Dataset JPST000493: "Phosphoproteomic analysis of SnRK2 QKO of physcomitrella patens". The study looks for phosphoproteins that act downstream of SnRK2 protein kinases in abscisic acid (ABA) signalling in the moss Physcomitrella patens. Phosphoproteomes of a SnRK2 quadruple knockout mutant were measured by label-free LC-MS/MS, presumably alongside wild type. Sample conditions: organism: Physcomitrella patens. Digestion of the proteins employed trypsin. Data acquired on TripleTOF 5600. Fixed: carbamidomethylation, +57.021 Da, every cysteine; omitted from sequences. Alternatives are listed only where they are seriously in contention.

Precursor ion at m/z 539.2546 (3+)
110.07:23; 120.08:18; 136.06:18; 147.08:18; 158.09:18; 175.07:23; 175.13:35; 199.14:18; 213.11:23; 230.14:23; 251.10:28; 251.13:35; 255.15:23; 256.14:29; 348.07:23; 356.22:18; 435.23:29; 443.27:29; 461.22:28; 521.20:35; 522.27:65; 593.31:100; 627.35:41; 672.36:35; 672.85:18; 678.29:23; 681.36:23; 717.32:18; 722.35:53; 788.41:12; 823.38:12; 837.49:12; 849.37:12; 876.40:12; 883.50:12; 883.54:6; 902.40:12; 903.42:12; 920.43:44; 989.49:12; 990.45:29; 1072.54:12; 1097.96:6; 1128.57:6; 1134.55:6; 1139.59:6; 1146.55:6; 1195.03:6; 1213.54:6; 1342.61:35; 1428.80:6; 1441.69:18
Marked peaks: 593.31 is y5; 522.27 is y4; 722.35 is y6; 920.43 is y8; 672.36 is y12-H2O^2+; 435.23 is y3; 990.45 is y9-NH3; 678.29 is b6-H2O; 681.36 is y12^2+; 158.09 is y1-NH3; 672.85 is y12-NH3^2+; 823.38 is y7; 876.40 is b8-H2O; 903.42 is y8-NH3; 989.49 is y9-H2O; 1146.55 is y10-NH3
Peptide call: SS(+79.97)VVRSPTEASYPR
Confidence: 0.35
Lower-ranked matches: SSVVRS(+79.97)PTEASYPR, probability 0.35; S(+79.97)SVVRSPTEASYPR, probability 0.30